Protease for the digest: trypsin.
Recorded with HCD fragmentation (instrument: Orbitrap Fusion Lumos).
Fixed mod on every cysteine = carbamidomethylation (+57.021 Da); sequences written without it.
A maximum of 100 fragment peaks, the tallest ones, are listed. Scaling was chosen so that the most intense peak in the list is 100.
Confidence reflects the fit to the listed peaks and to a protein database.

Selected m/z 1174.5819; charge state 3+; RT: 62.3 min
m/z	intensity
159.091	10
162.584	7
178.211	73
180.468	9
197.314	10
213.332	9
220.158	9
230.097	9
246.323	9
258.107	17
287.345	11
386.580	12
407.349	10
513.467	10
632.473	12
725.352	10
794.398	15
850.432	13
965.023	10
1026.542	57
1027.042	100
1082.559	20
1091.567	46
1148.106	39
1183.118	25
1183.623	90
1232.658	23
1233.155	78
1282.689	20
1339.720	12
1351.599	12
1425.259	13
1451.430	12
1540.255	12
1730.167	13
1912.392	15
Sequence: EQWDDGNNVVAIEPGVVIGYDRNTYTNTLLR
Confidence: low
Explained peaks:
159.09	immonium W
258.11	b_2
850.43	y_14++
1026.54	y_18++
1027.04	y_18++ 13C
1082.56	y_19-NH3++
1183.12	y_21++
1232.66	y_22++